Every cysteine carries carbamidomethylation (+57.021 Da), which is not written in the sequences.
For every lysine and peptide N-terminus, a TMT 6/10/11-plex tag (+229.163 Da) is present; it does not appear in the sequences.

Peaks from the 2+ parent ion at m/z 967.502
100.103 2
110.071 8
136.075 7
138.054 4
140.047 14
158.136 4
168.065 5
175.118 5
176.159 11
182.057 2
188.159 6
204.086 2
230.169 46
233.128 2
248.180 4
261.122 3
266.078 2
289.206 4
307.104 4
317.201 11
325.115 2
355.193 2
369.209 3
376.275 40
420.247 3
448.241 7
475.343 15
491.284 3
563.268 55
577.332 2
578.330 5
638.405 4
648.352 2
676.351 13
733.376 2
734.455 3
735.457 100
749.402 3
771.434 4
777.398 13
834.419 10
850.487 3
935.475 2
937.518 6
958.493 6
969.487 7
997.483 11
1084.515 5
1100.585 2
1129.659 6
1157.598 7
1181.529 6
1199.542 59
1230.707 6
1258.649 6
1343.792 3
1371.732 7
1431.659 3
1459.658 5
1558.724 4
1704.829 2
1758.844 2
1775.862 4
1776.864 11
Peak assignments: Imm-Y at 136.075, intact tag at 230.169, PY-CO internal at 233.128, PY internal at 261.122, a(1) at 289.206, b(1) at 317.201, y(1) at 376.275, a(2) at 420.247, b(2) at 448.241, y(2) at 475.343, b(3) at 563.268, y(3) at 638.405, b(4) at 676.351, y(4) at 735.457, a(5) at 749.402, b(5) at 777.398, b(6) at 834.419, y(5) at 850.487, y(6) at 937.518, precursor-H2O++ at 958.493, a(7) at 969.487, b(7) at 997.483, b(8) at 1084.515, y(7) at 1100.585, y(8) at 1157.598, b(9)-H2O at 1181.529, b(9) at 1199.542, y(9) at 1258.649, y(10) at 1371.732, a(11) at 1431.659, b(11) at 1459.658, b(12) at 1558.724
Proposed peptides:
1. SMDLTGYSDPYVK 99%
Modified residues: only the fixed ones
Chemical formula: C81[13C]8H138N16[15N]2O27S
From protein: C2 domain-containing protein (NEMVEDRAFT_v1g136185, A7SX17)
Species: Nematostella vectensis
Order taken from the database: none

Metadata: Sample source (organism): Nematostella vectensis. Experimental condition: material: decellularized mesoglea (extracellular matrix). The proteins underwent trypsin digestion. Source instrument: Q Exactive.